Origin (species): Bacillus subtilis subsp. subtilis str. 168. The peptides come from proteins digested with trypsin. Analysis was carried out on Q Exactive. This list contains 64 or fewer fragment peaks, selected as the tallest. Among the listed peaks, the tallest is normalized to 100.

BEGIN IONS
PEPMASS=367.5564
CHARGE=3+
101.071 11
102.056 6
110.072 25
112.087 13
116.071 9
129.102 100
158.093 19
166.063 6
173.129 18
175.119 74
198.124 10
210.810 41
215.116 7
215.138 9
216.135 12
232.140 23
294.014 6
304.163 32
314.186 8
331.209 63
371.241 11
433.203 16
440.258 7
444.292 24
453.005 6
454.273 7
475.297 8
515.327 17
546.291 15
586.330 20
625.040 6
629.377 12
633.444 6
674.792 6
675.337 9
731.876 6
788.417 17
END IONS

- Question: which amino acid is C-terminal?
  Residue: arginine (R).

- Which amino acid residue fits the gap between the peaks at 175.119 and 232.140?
  The residue mass of glycine (G) is 57.021, which matches the gap of 57.021.

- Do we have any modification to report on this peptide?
  No, none to report.

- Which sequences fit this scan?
  RITSQAIVGR, probability 99%

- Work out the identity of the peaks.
  175.119 (y1) | 232.140 (y2) | 331.209 (y3) | 444.292 (y4) | 515.327 (y5) | 371.241 (b3) | 586.330 (b5) | 158.093 (y1-17) | 215.116 (y2-17) | 440.258 (b4-18) | 101.071 (immonium Q) | 112.087 (immonium R-17)

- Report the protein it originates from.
  DNA polymerase III subunit tau (dnaX, P09122), residues 177 to 186.

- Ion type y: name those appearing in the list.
  y1, y2, y3, y4 and y5.

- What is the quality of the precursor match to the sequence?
  Since the calculated m/z is 367.5560, the error works out to +1.1 ppm.

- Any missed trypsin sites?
  Missed after R1; count 1.